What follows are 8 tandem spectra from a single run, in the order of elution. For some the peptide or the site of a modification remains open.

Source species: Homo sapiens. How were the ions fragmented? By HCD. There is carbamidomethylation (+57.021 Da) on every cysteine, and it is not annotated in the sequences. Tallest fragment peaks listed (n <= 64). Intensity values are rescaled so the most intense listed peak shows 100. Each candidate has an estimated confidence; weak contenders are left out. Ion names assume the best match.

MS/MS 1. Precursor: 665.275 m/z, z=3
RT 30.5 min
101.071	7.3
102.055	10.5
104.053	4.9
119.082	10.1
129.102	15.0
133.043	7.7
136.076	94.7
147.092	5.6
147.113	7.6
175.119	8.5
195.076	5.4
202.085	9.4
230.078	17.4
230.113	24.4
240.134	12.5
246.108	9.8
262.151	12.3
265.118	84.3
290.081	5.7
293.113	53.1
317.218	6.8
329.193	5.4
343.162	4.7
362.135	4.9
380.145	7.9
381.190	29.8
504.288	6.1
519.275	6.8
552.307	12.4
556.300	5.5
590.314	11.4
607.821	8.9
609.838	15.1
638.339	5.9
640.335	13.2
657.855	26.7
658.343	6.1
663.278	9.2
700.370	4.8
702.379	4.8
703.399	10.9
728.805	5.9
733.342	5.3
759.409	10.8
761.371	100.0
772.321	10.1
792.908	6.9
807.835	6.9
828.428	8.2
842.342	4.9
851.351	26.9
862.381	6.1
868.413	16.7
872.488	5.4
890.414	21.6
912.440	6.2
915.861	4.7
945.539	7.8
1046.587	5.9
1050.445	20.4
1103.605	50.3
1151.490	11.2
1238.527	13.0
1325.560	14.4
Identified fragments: 504.288 is y4 | 761.371 is y6 +PC | 381.190 is y6²⁺ | 890.414 is y7 +E | 1050.445 is y8 +C | 1151.490 is y9 +T | 1238.527 is y10 +S | 1325.560 is y11 +S | 663.278 is y11²⁺ | 728.805 is y12²⁺ +M | 772.321 is y13²⁺ +S | 807.835 is y14²⁺ +A | 851.351 is y15²⁺ +S | 293.113 is b2 +YE | 380.145 is b3 +S | 842.342 is y15-H2O²⁺ | 362.135 is b3-H2O | 265.118 is a2 | 246.108 is internal SAS | 290.081 is internal CE | 102.055 is E immonium | 104.053 is M immonium | 133.043 is C(cam) immonium | 136.076 is Y immonium
Potential peptides:
1. YESASMSSTCEPCKSRN 0.99
Protein match: Pericentriolar material 1 protein (PCM1, Q15154)

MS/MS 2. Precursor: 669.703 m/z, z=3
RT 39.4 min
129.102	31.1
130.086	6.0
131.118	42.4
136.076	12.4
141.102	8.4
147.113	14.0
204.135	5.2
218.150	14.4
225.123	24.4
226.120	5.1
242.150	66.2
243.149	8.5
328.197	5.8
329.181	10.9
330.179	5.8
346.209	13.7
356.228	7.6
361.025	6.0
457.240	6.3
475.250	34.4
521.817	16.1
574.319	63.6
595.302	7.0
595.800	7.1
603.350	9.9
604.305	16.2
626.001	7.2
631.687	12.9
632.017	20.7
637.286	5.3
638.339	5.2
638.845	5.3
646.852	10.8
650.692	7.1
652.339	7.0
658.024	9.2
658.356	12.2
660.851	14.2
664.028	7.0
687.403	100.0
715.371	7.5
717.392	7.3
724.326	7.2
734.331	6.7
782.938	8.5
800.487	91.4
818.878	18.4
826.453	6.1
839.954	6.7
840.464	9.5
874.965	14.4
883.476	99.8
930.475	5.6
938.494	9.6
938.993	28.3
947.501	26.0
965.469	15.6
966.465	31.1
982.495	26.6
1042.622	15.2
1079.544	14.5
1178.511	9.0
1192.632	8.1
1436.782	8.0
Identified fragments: 1042.622 is y9 | 521.817 is y9²⁺ | 603.350 is y10²⁺ +Y | 1436.782 is y13 +GSS | 782.938 is y14²⁺ +K | 839.954 is y15²⁺ +N | 883.476 is y16²⁺ +S | 947.501 is y17²⁺ +Q | 242.150 is b2 +IQ | 329.181 is b3 +S | 715.371 is b7 | 965.469 is b9 +SY | 938.494 is b17²⁺ | 874.965 is y16-NH3²⁺ | 938.993 is y17-NH3²⁺ | 225.123 is b2-NH3 | 595.302 is b11-NH3²⁺ | 664.028 is precursor-NH3³⁺ | 136.076 is Y immonium | 595.800 is b11-NH3²⁺+i
Potential peptides:
1. IQSNKGSSYKLLVEQ[Deamidated]AKL 0.65
2. IQSN[Deamidated]KGSSYKLLVEQAKL 0.25
Protein match: Dual E2 ubiquitin-conjugating enzyme/E3 ubiquitin-protein ligase BIRC6 (BIRC6, Q9NR09)

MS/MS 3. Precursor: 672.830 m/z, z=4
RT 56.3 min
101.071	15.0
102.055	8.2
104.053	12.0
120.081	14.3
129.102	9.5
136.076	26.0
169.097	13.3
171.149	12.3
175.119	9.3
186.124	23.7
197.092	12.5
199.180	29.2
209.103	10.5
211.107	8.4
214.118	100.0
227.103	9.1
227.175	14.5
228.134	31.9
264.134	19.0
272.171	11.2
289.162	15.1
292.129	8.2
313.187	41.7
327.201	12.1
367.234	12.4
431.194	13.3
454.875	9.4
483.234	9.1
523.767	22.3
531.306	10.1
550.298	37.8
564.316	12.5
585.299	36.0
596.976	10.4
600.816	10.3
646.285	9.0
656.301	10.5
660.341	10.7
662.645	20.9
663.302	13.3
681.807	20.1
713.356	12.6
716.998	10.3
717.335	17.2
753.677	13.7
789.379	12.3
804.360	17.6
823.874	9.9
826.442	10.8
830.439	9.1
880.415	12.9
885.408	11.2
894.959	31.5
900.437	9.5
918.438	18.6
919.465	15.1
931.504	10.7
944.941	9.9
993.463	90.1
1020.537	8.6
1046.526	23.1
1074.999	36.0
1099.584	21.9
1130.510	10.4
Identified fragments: 918.438 is y7 | 823.874 is y13²⁺ | 880.415 is y14²⁺ +L | 944.941 is y15²⁺ +E | 993.463 is y16²⁺ +P | 662.645 is y16³⁺ | 1074.999 is y17²⁺ +Y | 716.998 is y17³⁺ | 214.118 is b2 +VN | 313.187 is b3 +V | 900.437 is y7-H2O | 1130.510 is y18-NH3²⁺ | 197.092 is b2-NH3 | 186.124 is a2 | 327.201 is internal VVQ | 101.071 is Q immonium | 120.081 is F immonium | 136.076 is Y immonium | 717.335 is y17³⁺+i
Potential peptides:
1. VNVVQYPELSDHEFIEEKEN[Deamidated]RL 0.90
Protein match: Anaphase-promoting complex subunit 1 (ANAPC1, Q9H1A4)

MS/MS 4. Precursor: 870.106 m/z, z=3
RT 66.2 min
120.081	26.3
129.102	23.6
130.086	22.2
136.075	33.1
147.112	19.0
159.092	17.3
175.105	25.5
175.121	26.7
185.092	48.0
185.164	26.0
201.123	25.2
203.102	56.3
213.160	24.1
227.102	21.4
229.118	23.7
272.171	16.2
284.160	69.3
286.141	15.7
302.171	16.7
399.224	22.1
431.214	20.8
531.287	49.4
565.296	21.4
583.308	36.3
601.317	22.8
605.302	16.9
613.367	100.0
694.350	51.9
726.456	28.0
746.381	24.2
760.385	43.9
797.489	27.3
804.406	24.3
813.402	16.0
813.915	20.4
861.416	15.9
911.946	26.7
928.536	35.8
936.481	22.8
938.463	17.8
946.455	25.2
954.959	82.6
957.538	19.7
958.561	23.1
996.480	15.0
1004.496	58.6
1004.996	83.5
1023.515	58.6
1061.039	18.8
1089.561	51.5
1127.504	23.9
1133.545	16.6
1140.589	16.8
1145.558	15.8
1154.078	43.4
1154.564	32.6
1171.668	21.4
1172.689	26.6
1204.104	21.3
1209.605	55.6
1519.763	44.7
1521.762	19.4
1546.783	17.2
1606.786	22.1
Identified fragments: 1519.763 is y13 | 760.385 is y13²⁺ | 1606.786 is y14 +S | 954.959 is y17²⁺ +STN | 1004.496 is y18²⁺ +V | 1061.039 is y19²⁺ +L | 1154.078 is y21²⁺ +EG | 203.102 is b2 +TT | 302.171 is b3 +V | 431.214 is b4 +E | 601.317 is b6 +GL | 1089.561 is b11 | 946.455 is y17-NH3²⁺ | 1145.558 is y21-NH3²⁺ | 185.092 is b2-H2O | 284.160 is b3-H2O | 583.308 is b6-H2O | 175.105 is a2 | 286.141 is internal VEG | 399.224 is internal VEGL | 136.075 is Y immonium | 159.092 is W immonium | 1004.996 is y18²⁺+i
Potential peptides:
1. TTVEGLVSTNSPN[Deamidated]VWSKYGGLERL 0.90
Protein match: Run domain Beclin-1-interacting and cysteine-rich domain-containing protein (RUBCN, Q92622)

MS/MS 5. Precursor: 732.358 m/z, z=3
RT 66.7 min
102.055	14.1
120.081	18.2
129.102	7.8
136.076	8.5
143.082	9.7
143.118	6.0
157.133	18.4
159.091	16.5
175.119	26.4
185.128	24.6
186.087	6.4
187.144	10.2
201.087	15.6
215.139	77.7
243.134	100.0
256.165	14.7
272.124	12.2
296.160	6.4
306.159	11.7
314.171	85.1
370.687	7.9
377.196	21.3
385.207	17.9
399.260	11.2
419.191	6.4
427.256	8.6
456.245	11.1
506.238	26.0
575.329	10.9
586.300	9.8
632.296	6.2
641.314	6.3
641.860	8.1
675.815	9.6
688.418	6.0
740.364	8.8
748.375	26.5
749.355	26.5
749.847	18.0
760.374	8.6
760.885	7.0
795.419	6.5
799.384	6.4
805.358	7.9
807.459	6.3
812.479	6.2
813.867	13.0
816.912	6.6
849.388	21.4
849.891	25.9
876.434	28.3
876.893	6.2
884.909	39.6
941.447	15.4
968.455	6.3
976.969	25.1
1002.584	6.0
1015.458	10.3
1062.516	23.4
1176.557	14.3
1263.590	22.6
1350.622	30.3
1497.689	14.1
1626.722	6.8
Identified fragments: 876.434 is y7 | 1062.516 is y8 +W | 1176.557 is y9 +N | 1263.590 is y10 +S | 632.296 is y10²⁺ | 1350.622 is y11 +S | 675.815 is y11²⁺ | 1497.689 is y12 +F | 749.355 is y12²⁺ | 1626.722 is y13 +E | 813.867 is y13²⁺ | 849.388 is y14²⁺ +A | 884.909 is y15²⁺ +A | 941.447 is y16²⁺ +L | 976.969 is y17²⁺ +A | 243.134 is b2 +LE | 314.171 is b3 +A | 427.256 is b4 +L | 805.358 is y13-NH3²⁺ | 968.455 is y17-NH3²⁺ | 296.160 is b3-H2O | 215.139 is a2 | 120.081 is F immonium | 159.091 is W immonium | 849.891 is y14²⁺+i
Potential peptides:
1. LEALAAEFSSNWQ[Deamidated]KEAMRL 0.90
Protein match: SUN domain-containing protein 2 (SUN2, Q9UH99)

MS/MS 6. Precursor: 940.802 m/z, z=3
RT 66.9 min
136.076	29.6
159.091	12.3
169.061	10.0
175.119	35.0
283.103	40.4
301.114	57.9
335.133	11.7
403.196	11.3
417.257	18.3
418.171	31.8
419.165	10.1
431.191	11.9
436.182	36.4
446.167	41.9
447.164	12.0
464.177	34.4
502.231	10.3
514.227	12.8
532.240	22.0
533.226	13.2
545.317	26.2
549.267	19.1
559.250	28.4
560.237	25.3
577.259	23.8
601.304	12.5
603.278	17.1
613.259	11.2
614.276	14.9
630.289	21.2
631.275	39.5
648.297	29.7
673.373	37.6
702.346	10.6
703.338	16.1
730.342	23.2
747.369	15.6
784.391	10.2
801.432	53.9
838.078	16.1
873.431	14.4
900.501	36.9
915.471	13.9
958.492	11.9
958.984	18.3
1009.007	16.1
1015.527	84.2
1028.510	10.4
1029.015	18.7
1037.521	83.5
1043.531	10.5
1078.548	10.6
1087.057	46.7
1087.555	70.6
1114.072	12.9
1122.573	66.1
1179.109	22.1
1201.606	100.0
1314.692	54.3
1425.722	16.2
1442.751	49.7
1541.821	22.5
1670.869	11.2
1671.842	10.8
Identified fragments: 900.501 is y7 | 1015.527 is y8 +D | 1201.606 is y9 +W | 601.304 is y9²⁺ | 1314.692 is y10 +L | 1442.751 is y11 +Q | 1541.821 is y12 +V | 1670.869 is y13 +E | 958.492 is y16²⁺ +SSA | 1009.007 is y17²⁺ +T | 1037.521 is y18²⁺ +G | 1087.057 is y19²⁺ +V | 1122.573 is y20²⁺ +A | 1179.109 is y21²⁺ +L | 301.114 is b3 +EGN | 464.177 is b4 +Y | 577.259 is b5 +L | 648.297 is b6 +A | 747.369 is b7 +V | 1425.722 is y11-NH3 | 1028.510 is y18-H2O²⁺ | 1029.015 is y18-NH3²⁺ | 1078.548 is y19-NH3²⁺ | 1114.072 is y20-NH3²⁺ | 169.061 is b2-H2O | 283.103 is b3-H2O | 446.167 is b4-H2O | 559.250 is b5-H2O | 560.237 is b5-NH3 | 630.289 is b6-H2O | 631.275 is b6-NH3 | 730.342 is b7-NH3 | 335.133 is internal GNY | 136.076 is Y immonium | 159.091 is W immonium | 1087.555 is y19²⁺+i
Potential peptides:
1. EGNYLAVGTSSAEVQLWDVQ[Deamidated]QQKRL 0.35
2. EGNYLAVGTSSAEVQLWDVQQ[Deamidated]QKRL 0.35
3. EGNYLAVGTSSAEVQLWDVQQQ[Deamidated]KRL 0.20
Protein match: Cell division cycle protein 20 homolog (CDC20, Q12834)

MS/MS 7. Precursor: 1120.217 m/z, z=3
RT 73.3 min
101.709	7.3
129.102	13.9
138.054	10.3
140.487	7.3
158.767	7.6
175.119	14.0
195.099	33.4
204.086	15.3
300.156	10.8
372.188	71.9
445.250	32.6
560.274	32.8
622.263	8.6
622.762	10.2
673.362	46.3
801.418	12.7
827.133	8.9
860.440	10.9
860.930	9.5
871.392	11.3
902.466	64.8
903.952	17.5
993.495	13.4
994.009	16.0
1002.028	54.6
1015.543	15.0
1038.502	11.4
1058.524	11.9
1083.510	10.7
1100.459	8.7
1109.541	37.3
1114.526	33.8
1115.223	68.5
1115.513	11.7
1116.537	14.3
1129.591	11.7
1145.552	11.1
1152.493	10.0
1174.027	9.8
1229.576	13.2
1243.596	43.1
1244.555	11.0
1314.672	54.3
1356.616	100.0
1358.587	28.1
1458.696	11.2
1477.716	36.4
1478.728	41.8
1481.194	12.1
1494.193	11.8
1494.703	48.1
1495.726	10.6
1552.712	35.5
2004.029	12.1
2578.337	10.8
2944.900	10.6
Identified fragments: 673.362 is y6 | 1015.543 is y9 +TQL | 860.440 is y15²⁺ | 1002.028 is y18²⁺ +PVS | 372.188 is b3 +KQD | 871.392 is b7 | 622.263 is b10²⁺ +ENE | 1356.616 is b11 +L | 1552.712 is b13 +PV | 1477.716 is b26-H2O²⁺ | 1114.526 is precursor-NH3³⁺ | 622.762 is b10²⁺+i
Potential peptides:
1. KQDPDTWENELPVSKYAN[Deamidated]NLTQLDNGVRI 0.50
2. KQDPDTWENELPVSKYANN[Deamidated]LTQLDNGVRI 0.35
3. anything else 0.15
Protein match: Ubiquitin carboxyl-terminal hydrolase 13 (USP13, Q92995)

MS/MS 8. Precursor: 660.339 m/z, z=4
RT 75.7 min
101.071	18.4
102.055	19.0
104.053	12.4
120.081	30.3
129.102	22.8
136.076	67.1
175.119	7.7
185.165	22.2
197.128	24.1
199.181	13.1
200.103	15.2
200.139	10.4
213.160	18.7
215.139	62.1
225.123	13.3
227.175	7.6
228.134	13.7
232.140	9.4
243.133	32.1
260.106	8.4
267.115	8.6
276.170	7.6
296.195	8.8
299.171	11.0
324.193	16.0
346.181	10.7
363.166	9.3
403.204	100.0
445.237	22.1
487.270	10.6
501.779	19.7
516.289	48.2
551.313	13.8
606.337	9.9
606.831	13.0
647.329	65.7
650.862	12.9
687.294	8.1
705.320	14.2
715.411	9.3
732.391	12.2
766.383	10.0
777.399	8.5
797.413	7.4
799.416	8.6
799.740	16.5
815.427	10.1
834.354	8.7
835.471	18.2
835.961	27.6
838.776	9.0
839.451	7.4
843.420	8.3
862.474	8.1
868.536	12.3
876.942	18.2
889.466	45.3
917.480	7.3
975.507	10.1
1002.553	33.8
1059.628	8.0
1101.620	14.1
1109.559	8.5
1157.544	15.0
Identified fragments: 445.237 is y8²⁺ | 1002.553 is y9 +I | 501.779 is y9²⁺ | 1101.620 is y10 +V | 551.313 is y10²⁺ | 650.862 is y12²⁺ +AQ | 732.391 is y13²⁺ +Y | 889.466 is y16²⁺ +GQE | 766.383 is y20³⁺ | 799.416 is y21³⁺ +V | 243.133 is b2 +EL | 705.320 is b12²⁺ | 606.831 is y11-NH3²⁺ | 225.123 is b2-H2O | 324.193 is b3-H2O | 843.420 is b7-H2O | 1157.544 is b10-H2O | 102.055 is a1 | 215.139 is a2 | 299.171 is internal AQV | 101.071 is Q immonium | 104.053 is M immonium | 120.081 is F immonium | 136.076 is Y immonium
Potential peptides:
1. ELVFKEDGQEYAQVIKMLGN[Deamidated]GRL 0.80
2. ELVFKEDGQEYAQ[Deamidated]VIKMLGNGRL 0.05